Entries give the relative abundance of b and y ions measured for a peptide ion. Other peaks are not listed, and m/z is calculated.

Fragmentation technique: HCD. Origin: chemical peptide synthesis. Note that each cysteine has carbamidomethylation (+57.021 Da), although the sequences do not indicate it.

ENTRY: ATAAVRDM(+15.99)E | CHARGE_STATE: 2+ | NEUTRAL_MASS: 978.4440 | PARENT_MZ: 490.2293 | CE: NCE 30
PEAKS
148.06:150 "y1"
173.09:390 "b2"
244.13:90 "b3"
315.17:100 "b4"
404.19:100 "y7++"
566.22:190 "y4"
665.29:490 "y5"
736.33:640 "y6"
807.37:1000 "y7"
908.41:50 "y8"

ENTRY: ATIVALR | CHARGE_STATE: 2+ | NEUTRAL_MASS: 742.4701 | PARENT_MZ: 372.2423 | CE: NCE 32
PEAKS
173.09:390 "b2"
175.12:550 "y1"
288.20:140 "y2"
359.24:490 "y3"
458.31:880 "y4"
571.39:1000 "y5"
672.44:70 "y6"

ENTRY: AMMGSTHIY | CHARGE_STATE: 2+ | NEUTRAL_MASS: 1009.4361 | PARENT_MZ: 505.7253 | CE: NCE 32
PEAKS
182.08:330 "y1"
203.08:740 "b2"
295.17:90 "y2"
404.69:50 "y7++"
432.22:310 "y3"
533.27:90 "y4"
620.30:120 "y5"
677.33:790 "y6"
808.37:1000 "y7"
939.41:50 "y8"

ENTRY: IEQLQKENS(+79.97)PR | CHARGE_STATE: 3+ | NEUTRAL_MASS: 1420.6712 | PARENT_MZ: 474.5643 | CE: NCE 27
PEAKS
175.12:110 "y1"
243.13:390 "b2"
272.17:1000 "y2"
371.19:160 "b3"
405.68:80 "y6++"
439.17:30 "y3"
469.71:90 "y7++"
526.25:290 "y8++"
553.21:100 "y4"
590.28:460 "y9++"
654.80:720 "y10++"
682.26:90 "y5"
810.35:140 "y6"
938.41:40 "y7"

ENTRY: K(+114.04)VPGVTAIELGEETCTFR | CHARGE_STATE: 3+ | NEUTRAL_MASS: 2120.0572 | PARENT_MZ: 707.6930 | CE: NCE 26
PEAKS
175.12:70 "y1"
322.19:50 "y2"
342.21:240 "b2"
384.22:110 "b7++"
423.24:80 "y3"
440.77:180 "b8++"
505.29:260 "b9++"
556.76:100 "y9++"
583.27:170 "y4"
595.36:50 "b5"
684.31:220 "y5"
696.40:60 "b6"
767.44:450 "b7"
813.36:250 "y6"
880.53:170 "b8"
890.43:130 "y16++"
942.40:290 "y7"
999.42:1000 "y8"
1009.57:400 "b9"
1112.50:270 "y9"
1122.65:50 "b10"
1241.55:190 "y10"

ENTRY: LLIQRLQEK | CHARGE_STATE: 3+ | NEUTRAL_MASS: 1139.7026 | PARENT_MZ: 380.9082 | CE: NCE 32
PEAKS
147.11:390 "y1"
227.18:230 "b2"
259.15:30 "y4++"
276.16:150 "y2"
337.20:10 "y5++"
401.23:320 "y6++"
404.21:30 "y3"
457.77:1000 "y7++"
514.32:440 "y8++"
517.30:80 "y4"
624.42:60 "b5"
673.40:280 "y5"
801.46:800 "y6"
914.54:170 "y7"

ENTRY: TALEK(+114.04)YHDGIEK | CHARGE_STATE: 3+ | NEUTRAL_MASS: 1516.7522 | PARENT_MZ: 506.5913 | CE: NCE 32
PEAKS
147.11:320 "y1"
173.09:520 "b2"
276.16:170 "y2"
286.18:50 "b3"
446.26:200 "y4"
552.28:370 "y8++"
561.29:170 "y5"
616.80:340 "y9++"
673.34:1000 "y10++"
698.35:250 "y6"
708.86:190 "y11++"
861.41:370 "y7"
1103.55:200 "y8"
1232.59:70 "y9"